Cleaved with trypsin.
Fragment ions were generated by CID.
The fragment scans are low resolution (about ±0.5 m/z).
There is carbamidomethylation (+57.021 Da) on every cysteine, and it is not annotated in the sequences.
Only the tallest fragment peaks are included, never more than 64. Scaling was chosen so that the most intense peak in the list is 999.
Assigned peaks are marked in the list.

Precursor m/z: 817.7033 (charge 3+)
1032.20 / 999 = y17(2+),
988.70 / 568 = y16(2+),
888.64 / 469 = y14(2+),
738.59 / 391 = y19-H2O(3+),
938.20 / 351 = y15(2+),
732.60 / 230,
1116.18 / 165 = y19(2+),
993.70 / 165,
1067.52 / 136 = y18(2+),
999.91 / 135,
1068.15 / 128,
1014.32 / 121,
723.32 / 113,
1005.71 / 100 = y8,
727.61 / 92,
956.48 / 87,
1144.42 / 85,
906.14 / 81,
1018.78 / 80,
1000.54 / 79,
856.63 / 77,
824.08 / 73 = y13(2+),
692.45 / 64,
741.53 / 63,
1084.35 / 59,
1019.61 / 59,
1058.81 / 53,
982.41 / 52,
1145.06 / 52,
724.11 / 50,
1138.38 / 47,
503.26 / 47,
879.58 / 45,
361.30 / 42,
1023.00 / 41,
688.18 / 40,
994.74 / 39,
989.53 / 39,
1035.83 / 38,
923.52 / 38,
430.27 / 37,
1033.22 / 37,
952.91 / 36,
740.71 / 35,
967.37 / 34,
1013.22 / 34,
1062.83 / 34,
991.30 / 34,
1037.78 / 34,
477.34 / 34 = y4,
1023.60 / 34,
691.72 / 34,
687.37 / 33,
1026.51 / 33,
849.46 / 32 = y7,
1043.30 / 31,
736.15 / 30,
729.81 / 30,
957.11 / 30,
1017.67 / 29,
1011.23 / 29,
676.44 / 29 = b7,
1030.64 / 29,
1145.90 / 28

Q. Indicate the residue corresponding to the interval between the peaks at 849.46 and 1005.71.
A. The interval measures 156.25 and matches arginine (R), residue mass 156.10.

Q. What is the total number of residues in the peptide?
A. 21 residues long.

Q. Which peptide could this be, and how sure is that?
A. YGPASTVEESM(+15.99)YDRPFQWGSK - 0.99

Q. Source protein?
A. cytochrome-c oxidase (fixN, Q6MK05, Bdellovibrio bacteriovorus), residues 568 to 588.

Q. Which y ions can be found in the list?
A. y4, y7, y8, y13, y14, y15, y16, y17, y18 and y19.